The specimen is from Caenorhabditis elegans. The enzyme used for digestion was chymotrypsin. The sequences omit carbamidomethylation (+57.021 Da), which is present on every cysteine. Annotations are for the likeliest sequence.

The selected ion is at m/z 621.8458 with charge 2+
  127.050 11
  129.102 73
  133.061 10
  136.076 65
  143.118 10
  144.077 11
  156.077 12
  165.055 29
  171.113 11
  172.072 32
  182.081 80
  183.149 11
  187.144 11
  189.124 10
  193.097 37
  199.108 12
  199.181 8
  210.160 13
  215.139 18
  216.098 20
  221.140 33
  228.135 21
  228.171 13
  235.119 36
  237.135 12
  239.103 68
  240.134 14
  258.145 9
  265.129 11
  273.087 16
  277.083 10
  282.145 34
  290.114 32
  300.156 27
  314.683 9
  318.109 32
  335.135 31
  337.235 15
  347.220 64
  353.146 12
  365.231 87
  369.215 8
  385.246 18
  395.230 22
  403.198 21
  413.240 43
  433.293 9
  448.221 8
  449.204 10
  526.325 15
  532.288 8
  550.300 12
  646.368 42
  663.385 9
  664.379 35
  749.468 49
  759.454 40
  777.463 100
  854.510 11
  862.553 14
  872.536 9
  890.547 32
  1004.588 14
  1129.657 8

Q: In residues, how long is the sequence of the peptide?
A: 11 residues.

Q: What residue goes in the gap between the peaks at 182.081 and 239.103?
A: They sit 57.022 apart, and that matches glycine (G) (residue mass 57.021).

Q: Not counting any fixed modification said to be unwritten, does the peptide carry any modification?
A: Nope.

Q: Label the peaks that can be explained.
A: b7+ 777.463; b3+ 365.231; y1+ 182.081; y2+ 239.103; immonium Y 136.076; b3-H2O+ 347.220; a7+ 749.468; int(PTTI) 413.240; b6-H2O+ 646.368; b7-H2O+ 759.454; int(HP) 235.119; b6+ 664.379; int(PTT-H2O) 282.145; b8+ 890.547; int(NG) 172.072; y3-H2O+ 335.135; int(PTT) 300.156; int(IN) 228.135; int(TI) 215.139; a3+ 337.235; int(PTTII) 526.325; a8+ 862.553; b9+ 1004.588; b2-H2O+ 210.160; b2+ 228.171; int(VH) 237.135; int(PT) 199.108; y3+ 353.146; int(NG-CO) 144.077; int(PT-CO) 171.113; int(TI-CO) 187.144; y4-NH3+ 449.204; b8-H2O+ 872.536; y4-H2O+ 448.221

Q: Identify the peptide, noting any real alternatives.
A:
#1 KVHPTTIINGY 0.99

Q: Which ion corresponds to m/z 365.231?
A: The signal at m/z 365.231 is annotated b3+: the first 3 residues (KVH), charge 1+.

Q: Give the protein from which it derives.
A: T-complex protein 1 subunit alpha (cct-1, P41988), residues 115 to 125.

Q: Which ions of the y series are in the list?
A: y1, y2 and y3.